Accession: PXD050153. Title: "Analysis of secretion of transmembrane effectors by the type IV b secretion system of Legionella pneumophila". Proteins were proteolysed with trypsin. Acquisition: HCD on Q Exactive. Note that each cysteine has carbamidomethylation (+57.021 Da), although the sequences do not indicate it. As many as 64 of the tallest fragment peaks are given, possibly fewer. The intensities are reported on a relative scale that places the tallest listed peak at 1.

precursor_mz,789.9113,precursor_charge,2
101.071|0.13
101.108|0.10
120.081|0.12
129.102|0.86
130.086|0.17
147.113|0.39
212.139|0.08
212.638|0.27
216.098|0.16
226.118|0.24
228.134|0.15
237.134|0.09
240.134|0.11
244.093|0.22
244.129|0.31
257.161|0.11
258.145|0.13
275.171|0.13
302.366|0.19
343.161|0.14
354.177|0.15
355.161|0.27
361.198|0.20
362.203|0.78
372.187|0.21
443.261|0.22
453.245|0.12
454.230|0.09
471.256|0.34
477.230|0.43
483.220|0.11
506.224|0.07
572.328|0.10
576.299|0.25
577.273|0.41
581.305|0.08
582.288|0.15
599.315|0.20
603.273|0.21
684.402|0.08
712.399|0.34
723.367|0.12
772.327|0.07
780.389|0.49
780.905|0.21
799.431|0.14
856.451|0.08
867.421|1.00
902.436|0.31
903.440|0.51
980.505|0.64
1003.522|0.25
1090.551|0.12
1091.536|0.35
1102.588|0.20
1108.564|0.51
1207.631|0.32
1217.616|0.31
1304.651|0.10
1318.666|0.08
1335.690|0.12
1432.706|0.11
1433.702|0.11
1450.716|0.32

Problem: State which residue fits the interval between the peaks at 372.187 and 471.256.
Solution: A residue mass of 99.068, that of valine (V), matches the observed gap of 99.069.

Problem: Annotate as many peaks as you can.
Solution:
mz,ion
101.071,imm. Q
101.108,a1+
120.081,imm. F
129.102,y1-H2O+
130.086,y1-NH3+
147.113,y1+
216.098,int(SQ)
226.118,b2-H2O+
228.134,int(QV)
244.093,int(DQ)
244.129,b2+
257.161,y2-H2O+
258.145,y2-NH3+
275.171,y2+
343.161,int(DQV)
354.177,b3-H2O+
355.161,b3-NH3+
362.203,y3+
372.187,b3+
443.261,a4+
453.245,b4-H2O+
454.230,b4-NH3+
471.256,b4+
477.230,y4+
576.299,y5+
581.305,b5-H2O+
582.288,b5-NH3+
599.315,b5+
684.402,a6+
712.399,b6+
723.367,y6+
780.389,y7+
780.905,prec-H2O++
799.431,b7+
856.451,b8+
867.421,y8+
980.505,y9+
1003.522,b9+
1090.551,y10-H2O+
1091.536,y10-NH3+
1102.588,b10+
1108.564,y10+
1207.631,y11+
1217.616,b11+
1304.651,b12+
1318.666,y12-NH3+
1335.690,y12+
1432.706,b13+
1433.702,y13-NH3+
1450.716,y13+

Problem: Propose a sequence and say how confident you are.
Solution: KDQVQLSGFVDSQK
How sure: very strong, 99%

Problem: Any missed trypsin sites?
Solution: 1 found, after K1.

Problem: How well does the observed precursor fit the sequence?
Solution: m/z (calc) = 789.9097; error = +2.0 ppm.